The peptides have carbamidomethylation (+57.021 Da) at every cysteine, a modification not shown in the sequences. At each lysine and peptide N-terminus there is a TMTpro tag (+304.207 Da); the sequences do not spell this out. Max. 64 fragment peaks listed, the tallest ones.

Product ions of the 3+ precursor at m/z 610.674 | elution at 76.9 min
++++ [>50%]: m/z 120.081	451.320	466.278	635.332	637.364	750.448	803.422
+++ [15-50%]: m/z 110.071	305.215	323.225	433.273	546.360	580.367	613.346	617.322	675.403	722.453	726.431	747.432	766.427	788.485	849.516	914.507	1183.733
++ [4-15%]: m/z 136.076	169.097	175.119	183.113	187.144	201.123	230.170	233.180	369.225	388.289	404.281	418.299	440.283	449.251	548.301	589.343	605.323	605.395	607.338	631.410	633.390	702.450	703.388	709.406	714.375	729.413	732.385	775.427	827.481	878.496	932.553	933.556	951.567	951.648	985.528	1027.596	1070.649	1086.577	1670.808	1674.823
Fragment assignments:
175.119 y1 +R
369.225 y3 +PP
466.278 y4 +P
613.346 y5 +F
726.431 y6 +L
827.481 y7 +T
914.507 y8 +S
1027.596 y9 +L
548.301 b3 +EGG
635.332 b4 +S
732.385 b5 +P
803.422 b6 +A
449.251 y4-NH3
709.406 y6-NH3
589.343 y11-H2O^2
617.322 b4-H2O
714.375 b5-H2O
985.528 b8-H2O
1086.577 b9-H2O
607.338 a4
775.427 a6
169.097 internal PA
183.113 internal LS-H2O
201.123 internal LS
120.081 Imm-F
305.215 intact tag
Top candidate: EGGSPALSTLFPPPR
Confidence in the match: firm, 99%
Next best: none close
Bonds covered: 11 of 14 | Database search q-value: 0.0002 | Protein: Solute carrier family 12 member 9 (Slc12a9, Q66HR0) | Protein's organism: Rattus norvegicus | Neutral mass: 1829.000 Da
Apparently also in the isolation window: QFGIVTIGEEK, charge 3, m/z 610.36; its peaks: y1 451.320, y2 580.367, b3 637.364, b4 750.448, y4 766.427, b5 849.516

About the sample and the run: This sample is of Rattus norvegicus origin. Recorded for this sample: material: hippocampus; time: aged (70 weeks old at start); tmt mix: ethanol gavage and water gavage rats; fraction: 7. Peptides were generated by digestion with trypsin. Spectra from Q Exactive HF.